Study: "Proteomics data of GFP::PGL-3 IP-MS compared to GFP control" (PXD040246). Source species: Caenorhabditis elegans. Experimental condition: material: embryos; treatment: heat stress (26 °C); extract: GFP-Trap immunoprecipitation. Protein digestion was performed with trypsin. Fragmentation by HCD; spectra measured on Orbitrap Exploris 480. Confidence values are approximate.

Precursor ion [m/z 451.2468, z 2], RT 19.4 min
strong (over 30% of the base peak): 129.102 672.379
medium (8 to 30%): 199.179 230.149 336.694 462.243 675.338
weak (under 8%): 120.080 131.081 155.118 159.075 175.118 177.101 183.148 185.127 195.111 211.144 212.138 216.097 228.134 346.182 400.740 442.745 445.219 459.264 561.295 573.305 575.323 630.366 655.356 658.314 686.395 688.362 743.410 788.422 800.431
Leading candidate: TGGLNLNGR 90%
PTMs: none
Monoisotopic mass: 900.4777 Da
Bond coverage: 7 of 8
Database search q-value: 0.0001
Taxon: Caenorhabditis elegans
Residues the ladder does not order: N7-G8
Labelled peaks: y1 175.118; y3 346.182; y4 459.264; y5 573.305; y6 686.395; y7 743.410; y8 800.431; b2 159.075; b3 216.097; a2 131.081